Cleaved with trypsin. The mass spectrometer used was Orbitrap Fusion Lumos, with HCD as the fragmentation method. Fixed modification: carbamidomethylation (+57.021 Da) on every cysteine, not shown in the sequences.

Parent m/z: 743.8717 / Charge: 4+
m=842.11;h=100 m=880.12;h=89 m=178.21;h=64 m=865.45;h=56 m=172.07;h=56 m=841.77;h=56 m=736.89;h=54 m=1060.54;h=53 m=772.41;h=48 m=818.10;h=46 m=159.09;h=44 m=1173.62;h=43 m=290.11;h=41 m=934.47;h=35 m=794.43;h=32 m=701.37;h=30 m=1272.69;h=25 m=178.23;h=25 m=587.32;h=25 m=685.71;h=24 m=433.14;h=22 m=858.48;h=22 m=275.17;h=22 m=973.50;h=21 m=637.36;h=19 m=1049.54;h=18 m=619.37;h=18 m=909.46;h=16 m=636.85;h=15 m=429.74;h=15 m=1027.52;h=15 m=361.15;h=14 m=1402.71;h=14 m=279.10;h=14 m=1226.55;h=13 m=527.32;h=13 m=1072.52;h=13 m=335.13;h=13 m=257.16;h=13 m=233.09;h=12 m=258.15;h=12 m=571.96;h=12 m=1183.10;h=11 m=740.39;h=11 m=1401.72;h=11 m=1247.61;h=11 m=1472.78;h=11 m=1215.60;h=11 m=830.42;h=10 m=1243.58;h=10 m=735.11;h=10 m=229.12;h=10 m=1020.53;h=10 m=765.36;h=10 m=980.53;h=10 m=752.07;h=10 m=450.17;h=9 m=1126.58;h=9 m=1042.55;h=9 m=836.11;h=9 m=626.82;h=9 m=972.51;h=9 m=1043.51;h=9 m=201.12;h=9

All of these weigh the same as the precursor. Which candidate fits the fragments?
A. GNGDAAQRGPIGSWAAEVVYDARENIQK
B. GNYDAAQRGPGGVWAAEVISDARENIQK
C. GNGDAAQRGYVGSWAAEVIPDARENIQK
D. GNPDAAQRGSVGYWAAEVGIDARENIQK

GNYDAAQRGPGGVWAAEVISDARENIQK (B). Matching the b and y ions to the spectrum gives 6 for A, 25 for B, 6 for C and 6 for D.

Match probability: 99%
Fragment assignments:
- immonium W, 159.09
- b2, 172.07
- int IS, 201.12
- int EV, 229.12
- y2-18, 257.16
- y2-17, 258.15
- y2, 275.17
- int YD, 279.10
- b3, 335.13
- y7^2, 429.74
- b4-17, 433.14
- b4, 450.17
- y10^2, 587.32
- y11^2, 636.85
- y11^2 13C, 637.36
- y12^2, 701.37
- y13^2, 736.89
- y14^2, 772.41
- y22^3, 794.43
- y23^3, 818.10
- y24^3, 841.77
- y24^3 13C, 842.11
- y7, 858.48
- y15^2, 865.45
- y25^3, 880.12
- y26^3, 934.47
- y8, 973.50
- y19^2, 1020.53
- y9-17, 1043.51
- y9, 1060.54
- y10, 1173.62
- a13, 1215.60
- b13-17, 1226.55
- b13, 1243.58
- y11, 1272.69
- y12, 1401.72
- y13, 1472.78